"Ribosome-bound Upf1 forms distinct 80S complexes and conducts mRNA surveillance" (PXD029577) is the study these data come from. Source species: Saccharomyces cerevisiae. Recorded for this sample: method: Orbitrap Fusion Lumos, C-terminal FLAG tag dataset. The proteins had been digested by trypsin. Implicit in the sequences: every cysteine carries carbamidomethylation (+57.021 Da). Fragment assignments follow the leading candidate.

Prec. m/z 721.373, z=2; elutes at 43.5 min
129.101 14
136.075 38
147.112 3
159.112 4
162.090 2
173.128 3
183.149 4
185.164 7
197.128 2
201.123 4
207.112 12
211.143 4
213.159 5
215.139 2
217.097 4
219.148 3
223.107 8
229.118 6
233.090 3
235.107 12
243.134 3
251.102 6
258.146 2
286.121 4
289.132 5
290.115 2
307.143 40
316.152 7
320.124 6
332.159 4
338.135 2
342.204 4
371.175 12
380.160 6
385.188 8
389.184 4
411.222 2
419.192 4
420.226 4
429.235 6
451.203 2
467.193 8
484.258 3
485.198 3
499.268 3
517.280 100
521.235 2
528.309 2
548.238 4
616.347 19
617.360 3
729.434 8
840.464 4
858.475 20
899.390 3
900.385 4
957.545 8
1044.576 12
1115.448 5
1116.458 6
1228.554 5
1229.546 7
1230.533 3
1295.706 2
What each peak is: 147.112 [y1] | 307.143 [y2] | 420.226 [y3] | 517.280 [y4] | 616.347 [y5] | 729.434 [y6] | 858.475 [y7] | 957.545 [y8] | 1044.576 [y9] | 235.107 [b2] | 485.198 [b4] | 129.101 [y1-H2O] | 289.132 [y2-H2O] | 290.115 [y2-NH3] | 499.268 [y4-H2O] | 840.464 [y7-H2O] | 217.097 [b2-H2O] | 380.160 [b3-H2O] | 467.193 [b4-H2O] | 207.112 [a2] | 183.149 [internal-PI-CO] | 185.164 [internal-IV-CO] | 197.128 [internal-VP] | 201.123 [internal-VE-CO] | 211.143 [internal-PI] | 213.159 [internal-IV] | 215.139 [internal-EI-CO] | 223.107 [internal-SY-CO] | 229.118 [internal-VE] | 233.090 [internal-SY-H2O] | 243.134 [internal-EI] | 251.102 [internal-SY] | 316.152 [internal-SVE] | 320.124 [internal-SYS-H2O] | 338.135 [internal-SYS] | 342.204 [internal-VEI] | 371.175 [internal-PIC] | 429.235 [internal-SVEI] | 136.075 [imm. Y]
Interpretation: FSYSVEIVPICK
Assignment confidence: almost certain
Calculated mass: 1440.7323 Da | Intensity explained: 82% | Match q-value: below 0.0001 | Species: Saccharomyces cerevisiae